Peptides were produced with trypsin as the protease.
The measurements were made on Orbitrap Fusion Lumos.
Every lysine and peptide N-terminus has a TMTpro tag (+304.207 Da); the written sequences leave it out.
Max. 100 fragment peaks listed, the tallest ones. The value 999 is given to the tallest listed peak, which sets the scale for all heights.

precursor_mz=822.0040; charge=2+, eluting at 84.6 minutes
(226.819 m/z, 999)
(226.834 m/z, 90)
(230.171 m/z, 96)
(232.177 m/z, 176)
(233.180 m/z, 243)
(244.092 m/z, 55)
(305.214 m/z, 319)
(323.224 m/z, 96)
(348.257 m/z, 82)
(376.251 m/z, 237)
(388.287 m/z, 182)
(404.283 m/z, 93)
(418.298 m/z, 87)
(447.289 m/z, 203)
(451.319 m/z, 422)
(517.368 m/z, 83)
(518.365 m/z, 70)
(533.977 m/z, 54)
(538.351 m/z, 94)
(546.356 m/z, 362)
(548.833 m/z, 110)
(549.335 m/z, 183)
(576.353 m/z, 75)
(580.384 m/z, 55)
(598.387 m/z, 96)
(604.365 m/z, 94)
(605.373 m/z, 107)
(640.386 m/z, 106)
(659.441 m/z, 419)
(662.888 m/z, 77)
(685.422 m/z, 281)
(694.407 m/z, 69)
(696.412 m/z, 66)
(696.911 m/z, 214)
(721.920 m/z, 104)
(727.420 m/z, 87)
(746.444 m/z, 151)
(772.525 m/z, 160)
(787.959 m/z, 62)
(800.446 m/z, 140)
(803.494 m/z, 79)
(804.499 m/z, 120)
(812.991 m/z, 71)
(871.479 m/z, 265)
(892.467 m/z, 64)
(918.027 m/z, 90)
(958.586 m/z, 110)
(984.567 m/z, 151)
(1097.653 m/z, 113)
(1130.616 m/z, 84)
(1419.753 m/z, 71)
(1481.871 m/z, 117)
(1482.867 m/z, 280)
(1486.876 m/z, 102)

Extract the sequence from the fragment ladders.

The precursor ion (m/z 822.0040, charge 2+) has a neutral mass of 1641.993 Da.

y ladder from the C-terminus, baseline water + proton = 19.018:
y1 451.319: +432.301 = K(+304.21)
y2 598.387: +147.068 = F
y3 685.422: +87.035 = S
y4 800.446: +115.024 = D
y5 871.479: +71.033 = A
y6 984.567: +113.088 = L/I
y7 1097.653: +113.086 = L/I
The whole peptide (MH+) lies 545.35 above the last y ion, matching a gap that fits L/I + Q, after taking off the terminal +304.21 (order open)

b ladder, read from the N-terminal end, beginning with a proton (1.007):
b1 376.251: +375.244 = A with the terminal +304.21
b2 447.289: +71.038 = A
b3 546.356: +99.067 = V
b4 659.441: +113.085 = L/I
b5 772.525: +113.084 = L/I
b? 958.586: +186.061 = a gap that fits W, or A + D, or E + G (order open)
Gap between the last b ion and the whole peptide (MH+, less water): 666.40 = a gap that this step does not resolve

Match: AAVLLADSFK, calculated mass 1641.995 Da. The masses do not tell L from I, so that choice is not read from the ladders.

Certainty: high
Peak identities:
305.214,whole tag
348.257,a1+
376.251,b1+
447.289,b2+
451.319,y1+
518.365,a3+
546.356,b3+
549.335,y7++
598.387,y2+
659.441,b4+
685.422,y3+
772.525,b5+
800.446,y4+
812.991,precursor-H2O++
871.479,y5+
958.586,b7+
984.567,y6+
1097.653,y7+